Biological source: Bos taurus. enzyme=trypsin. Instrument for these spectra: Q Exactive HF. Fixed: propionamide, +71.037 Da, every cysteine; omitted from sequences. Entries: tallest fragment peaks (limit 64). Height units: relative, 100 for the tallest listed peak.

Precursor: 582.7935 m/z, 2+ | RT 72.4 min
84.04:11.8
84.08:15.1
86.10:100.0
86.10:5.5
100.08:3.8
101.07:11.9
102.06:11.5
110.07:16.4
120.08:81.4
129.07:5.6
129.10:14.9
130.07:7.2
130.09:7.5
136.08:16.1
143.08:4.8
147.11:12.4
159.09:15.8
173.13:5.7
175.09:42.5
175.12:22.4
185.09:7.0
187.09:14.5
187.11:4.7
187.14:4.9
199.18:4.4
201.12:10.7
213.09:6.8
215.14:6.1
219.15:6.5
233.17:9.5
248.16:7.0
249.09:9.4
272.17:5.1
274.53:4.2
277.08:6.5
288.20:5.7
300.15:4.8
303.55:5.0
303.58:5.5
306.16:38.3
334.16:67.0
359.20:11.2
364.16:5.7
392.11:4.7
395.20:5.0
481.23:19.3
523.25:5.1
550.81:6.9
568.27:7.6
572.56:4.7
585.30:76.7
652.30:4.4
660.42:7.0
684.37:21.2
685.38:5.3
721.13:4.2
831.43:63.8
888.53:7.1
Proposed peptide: FWFVPESPR [confident, 99%]
Monoisotopic mass: 1163.5764 Da; Error: -3.4 ppm; Taxon: Bos taurus; Neutral mass: 1163.572 Da; Order not shown by the fragments: F1-W2, P5-E6
Fragment ions:
84.04:11.8 (imm E-H2O)
84.08:15.1 (?)
86.10:100.0 (?)
86.10:5.5 (?)
100.08:3.8 (?)
101.07:11.9 (?)
102.06:11.5 (imm E)
110.07:16.4 (?)
120.08:81.4 (imm F)
129.07:5.6 (?)
129.10:14.9 (?)
130.07:7.2 (?)
130.09:7.5 (?)
136.08:16.1 (?)
143.08:4.8 (?)
147.11:12.4 (?)
159.09:15.8 (imm W)
173.13:5.7 (?)
175.09:42.5 (?)
175.12:22.4 (y1)
185.09:7.0 (internal SP)
187.09:14.5 (?)
187.11:4.7 (?)
187.14:4.9 (?)
199.18:4.4 (?)
201.12:10.7 (?)
213.09:6.8 (?)
215.14:6.1 (?)
219.15:6.5 (?)
233.17:9.5 (?)
248.16:7.0 (?)
249.09:9.4 (?)
272.17:5.1 (y2)
274.53:4.2 (?)
277.08:6.5 (?)
288.20:5.7 (?)
300.15:4.8 (?)
303.55:5.0 (?)
303.58:5.5 (?)
306.16:38.3 (a2)
334.16:67.0 (b2)
359.20:11.2 (y3)
364.16:5.7 (?)
392.11:4.7 (?)
395.20:5.0 (?)
481.23:19.3 (b3)
523.25:5.1 (?)
550.81:6.9 (?)
568.27:7.6 (y5-NH3)
572.56:4.7 (?)
585.30:76.7 (y5)
652.30:4.4 (?)
660.42:7.0 (?)
684.37:21.2 (y6)
685.38:5.3 (?)
721.13:4.2 (?)
831.43:63.8 (y7)
888.53:7.1 (?)